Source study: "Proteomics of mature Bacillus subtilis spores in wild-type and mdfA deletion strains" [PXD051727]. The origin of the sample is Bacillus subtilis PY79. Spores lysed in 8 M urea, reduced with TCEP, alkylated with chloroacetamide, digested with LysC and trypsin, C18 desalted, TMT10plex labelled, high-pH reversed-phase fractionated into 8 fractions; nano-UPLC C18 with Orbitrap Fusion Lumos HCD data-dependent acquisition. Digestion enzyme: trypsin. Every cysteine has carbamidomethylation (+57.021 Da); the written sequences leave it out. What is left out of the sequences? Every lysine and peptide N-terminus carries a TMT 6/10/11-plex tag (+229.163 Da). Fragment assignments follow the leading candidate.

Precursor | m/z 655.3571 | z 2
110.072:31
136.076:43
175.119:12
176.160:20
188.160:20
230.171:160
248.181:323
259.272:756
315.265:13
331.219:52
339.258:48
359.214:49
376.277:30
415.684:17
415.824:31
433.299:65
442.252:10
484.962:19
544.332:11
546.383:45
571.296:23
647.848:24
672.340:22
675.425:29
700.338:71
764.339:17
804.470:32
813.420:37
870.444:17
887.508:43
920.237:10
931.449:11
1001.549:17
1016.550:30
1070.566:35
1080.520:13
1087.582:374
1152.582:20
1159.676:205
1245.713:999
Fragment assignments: tag ion 230.171 | b4-CH4SO 700.338 | y2 433.299 | a1 331.219 | b1 359.214 | y3 546.383 | y6-CH4SO 887.508 | b5-CH4SO 813.420 | y5 804.470 | y1 376.277 | y4 675.425 | b3-CH4SO 571.296 | b6-CH4SO 870.444 | b4 764.339 | b2-CH4SO 442.252
Best hit: EM(+15.99)EEIGK - 90%
Modifications: oxidation on M2
Molecular formula: C50[13C]8H98N10[15N]2O19S
Share of listed intensity explained: 18%
Bond coverage: 6 of 6
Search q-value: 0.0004
Protein match: Probable fructose-bisphosphate aldolase (fbaA, P13243)
Species: Bacillus subtilis
Order not fixed by the main ion series: none